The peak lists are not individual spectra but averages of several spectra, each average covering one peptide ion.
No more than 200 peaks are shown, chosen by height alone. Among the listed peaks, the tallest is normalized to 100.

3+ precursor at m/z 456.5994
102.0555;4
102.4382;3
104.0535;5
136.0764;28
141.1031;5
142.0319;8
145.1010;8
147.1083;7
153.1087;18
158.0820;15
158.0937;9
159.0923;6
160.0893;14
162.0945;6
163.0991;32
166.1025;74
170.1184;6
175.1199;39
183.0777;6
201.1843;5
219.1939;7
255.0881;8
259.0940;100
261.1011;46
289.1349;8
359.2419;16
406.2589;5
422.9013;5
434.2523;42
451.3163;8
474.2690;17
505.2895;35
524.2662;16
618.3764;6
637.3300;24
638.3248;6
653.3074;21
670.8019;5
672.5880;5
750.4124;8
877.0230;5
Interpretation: [iTRAQ8plex]-EAILYDALR
ID confidence: very high
Calculated mass: 1366.7763 Da; Bond coverage: 7 of 8; Protein's organism: Escherichia coli
Peak identities:
175.1199,y1+
359.2419,y3+
474.2690,y4+
637.3300,y5+
750.4124,y6+
434.2523,b1+
505.2895,b2+
618.3764,b3+
158.0937,y1-NH3+
406.2589,a1+
102.0555,imm E
136.0764,imm Y
638.3248,y5+ isotope

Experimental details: Sample: Escherichia coli. Acquired with HCD fragmentation.